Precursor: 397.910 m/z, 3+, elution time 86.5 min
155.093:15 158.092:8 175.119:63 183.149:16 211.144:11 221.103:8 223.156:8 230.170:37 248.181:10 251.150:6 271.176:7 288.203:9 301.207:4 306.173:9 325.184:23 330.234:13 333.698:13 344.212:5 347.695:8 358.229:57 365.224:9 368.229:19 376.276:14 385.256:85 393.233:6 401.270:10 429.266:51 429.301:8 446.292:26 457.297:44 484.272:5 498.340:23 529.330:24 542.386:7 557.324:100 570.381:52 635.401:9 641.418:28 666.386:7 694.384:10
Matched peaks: y1 (175.119), y2 (288.203), y3 (385.256), y4 (498.340), y5 (635.401), b1 (358.229), b2 (429.266), b3 (557.324), b4 (694.384), b4++ (347.695), y1-NH3 (158.092), y2-NH3 (271.176), y3-NH3 (368.229), a1 (330.234), a2 (401.270), a3 (529.330), a4 (666.386), int. LP-CO (183.149), int. LP (211.144), int. HL-CO (223.156), int. HL (251.150), intact tag (230.170)
Candidates, best first:
- (tmt)-QAQHLPLR | 0.99
Molecular formula: C50[13C]4H91N16[15N]O13; Protein: Ubiquitin-like modifier-activating enzyme 7 (UBA7, P41226); Protein positions: 963-970; Species: Homo sapiens; Measured neutral mass: 1190.708 Da; Order not shown by the fragments: none

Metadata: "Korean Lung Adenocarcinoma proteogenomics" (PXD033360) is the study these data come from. The sample under study is from Homo sapiens. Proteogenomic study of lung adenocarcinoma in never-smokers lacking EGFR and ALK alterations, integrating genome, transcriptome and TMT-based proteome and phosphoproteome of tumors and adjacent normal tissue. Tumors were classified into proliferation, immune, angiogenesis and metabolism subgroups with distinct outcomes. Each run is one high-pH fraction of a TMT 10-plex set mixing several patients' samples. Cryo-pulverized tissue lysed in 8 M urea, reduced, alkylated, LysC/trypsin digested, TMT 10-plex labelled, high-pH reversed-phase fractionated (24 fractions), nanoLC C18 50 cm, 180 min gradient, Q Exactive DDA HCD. Sample conditions: material: lung tissue; clinical group: never-smoker lung adenocarcinoma without EGFR or ALK alteration; extract: tryptic peptides, high-pH reversed-phase fraction, global proteome; fraction: 14. Protease used: trypsin. The spectra come from Q Exactive, and fragmentation was by HCD.